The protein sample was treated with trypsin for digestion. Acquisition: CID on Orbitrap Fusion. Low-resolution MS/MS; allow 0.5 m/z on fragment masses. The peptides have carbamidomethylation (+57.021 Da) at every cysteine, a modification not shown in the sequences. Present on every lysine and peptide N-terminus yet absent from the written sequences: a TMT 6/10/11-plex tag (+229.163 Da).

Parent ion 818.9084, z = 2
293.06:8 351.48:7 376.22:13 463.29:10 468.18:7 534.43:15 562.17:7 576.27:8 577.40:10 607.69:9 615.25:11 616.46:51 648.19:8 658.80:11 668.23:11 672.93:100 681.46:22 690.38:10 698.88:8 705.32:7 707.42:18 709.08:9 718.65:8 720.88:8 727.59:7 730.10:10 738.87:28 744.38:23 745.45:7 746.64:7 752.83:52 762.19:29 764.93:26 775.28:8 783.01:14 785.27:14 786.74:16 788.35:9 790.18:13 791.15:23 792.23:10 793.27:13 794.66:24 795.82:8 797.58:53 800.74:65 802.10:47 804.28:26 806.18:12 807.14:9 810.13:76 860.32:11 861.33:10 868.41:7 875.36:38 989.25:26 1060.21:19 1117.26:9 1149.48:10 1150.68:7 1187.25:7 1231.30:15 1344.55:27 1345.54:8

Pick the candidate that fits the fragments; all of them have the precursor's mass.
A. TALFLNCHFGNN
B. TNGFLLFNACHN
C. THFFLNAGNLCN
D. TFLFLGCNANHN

THFFLNAGNLCN, choice C. Matched b and y ions per candidate: 3 for A, 4 for B, 15 for C and 3 for D.

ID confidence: 0.99
Explained peaks: {"y2": 293.06, "y6": 648.19, "b2": 468.18, "b3": 615.25, "b6": 989.25, "b7": 1060.21, "b8": 1117.26, "b9": 1231.30, "b9 2+": 616.46, "b10": 1344.55, "b10 2+": 672.93, "b11 2+": 752.83, "y7 or b4": 762.19, "b5 or y8": 875.36, "precursor-H2O 2+": 810.13, "b10 iso1": 1345.54}